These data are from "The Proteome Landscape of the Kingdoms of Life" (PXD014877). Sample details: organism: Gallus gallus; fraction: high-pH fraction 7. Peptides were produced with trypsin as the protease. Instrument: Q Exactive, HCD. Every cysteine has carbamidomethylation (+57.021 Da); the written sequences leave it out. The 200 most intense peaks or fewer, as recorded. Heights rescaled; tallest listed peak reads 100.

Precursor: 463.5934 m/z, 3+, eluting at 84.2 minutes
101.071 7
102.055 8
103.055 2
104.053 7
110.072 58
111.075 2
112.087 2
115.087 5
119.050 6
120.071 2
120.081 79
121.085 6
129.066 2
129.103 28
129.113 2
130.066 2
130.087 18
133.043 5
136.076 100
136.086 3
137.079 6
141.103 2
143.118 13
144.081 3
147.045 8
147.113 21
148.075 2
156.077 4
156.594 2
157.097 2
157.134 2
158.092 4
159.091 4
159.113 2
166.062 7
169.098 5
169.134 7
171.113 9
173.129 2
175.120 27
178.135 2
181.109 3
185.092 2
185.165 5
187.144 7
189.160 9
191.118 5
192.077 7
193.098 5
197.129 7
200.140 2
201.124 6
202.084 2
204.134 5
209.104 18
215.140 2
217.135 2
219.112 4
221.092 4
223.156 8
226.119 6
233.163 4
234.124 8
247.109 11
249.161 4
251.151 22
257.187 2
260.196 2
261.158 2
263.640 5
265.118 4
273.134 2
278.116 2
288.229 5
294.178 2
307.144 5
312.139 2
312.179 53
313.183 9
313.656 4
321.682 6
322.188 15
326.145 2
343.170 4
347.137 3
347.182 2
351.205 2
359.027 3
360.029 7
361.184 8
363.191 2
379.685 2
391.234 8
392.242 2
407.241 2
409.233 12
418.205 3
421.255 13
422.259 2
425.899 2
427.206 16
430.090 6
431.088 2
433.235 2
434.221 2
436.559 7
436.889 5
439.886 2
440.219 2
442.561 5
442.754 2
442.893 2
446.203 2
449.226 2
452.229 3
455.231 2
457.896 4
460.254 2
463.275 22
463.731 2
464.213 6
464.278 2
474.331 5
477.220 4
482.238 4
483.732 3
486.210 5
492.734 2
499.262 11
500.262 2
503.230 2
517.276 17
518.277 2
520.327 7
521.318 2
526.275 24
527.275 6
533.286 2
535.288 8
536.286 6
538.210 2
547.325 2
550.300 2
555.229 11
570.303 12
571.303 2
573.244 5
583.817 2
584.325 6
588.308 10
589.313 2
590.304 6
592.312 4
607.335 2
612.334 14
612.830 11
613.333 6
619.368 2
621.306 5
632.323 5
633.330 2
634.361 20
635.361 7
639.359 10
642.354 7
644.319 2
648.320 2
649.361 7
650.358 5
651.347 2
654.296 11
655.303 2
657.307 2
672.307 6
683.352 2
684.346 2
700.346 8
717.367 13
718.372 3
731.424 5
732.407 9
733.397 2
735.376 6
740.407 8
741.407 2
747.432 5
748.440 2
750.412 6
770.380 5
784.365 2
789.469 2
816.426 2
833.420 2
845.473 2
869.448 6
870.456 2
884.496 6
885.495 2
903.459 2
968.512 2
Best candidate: LHAVVETLVN[Deamidated]HR - confident, 99%
Modified residues: deamidation on N10
Formula: C61H101N19O18
Monoisotopic mass: 1387.7572 Da
Precursor mass error: +0.8 ppm
Intensity explained: 26%
Bonds covered: 11 of 11
Order taken from the database: none
Identified fragments: {"102.06": "immonium E", "110.07": "immonium H", "111.08": "immonium H iso1", "112.09": "immonium R-NH3", "129.11": "immonium R", "156.59": "y2++", "158.09": "y1-NH3", "175.12": "y1", "223.16": "a2", "251.15": "b2", "263.64": "y4++", "312.18": "y2", "313.18": "y2 iso1", "322.19": "b3", "407.24": "internal HAVV", "421.26": "b4", "422.26": "b4 iso1", "425.90": "y11+++", "427.21": "y3", "520.33": "b5", "526.28": "y4", "527.28": "y4 iso1", "639.36": "y5", "649.36": "b6", "650.36": "b6 iso1", "732.41": "b7-H2O", "740.41": "y6", "741.41": "y6 iso1", "750.41": "b7", "869.45": "y7", "870.46": "y7 iso1", "968.51": "y8"}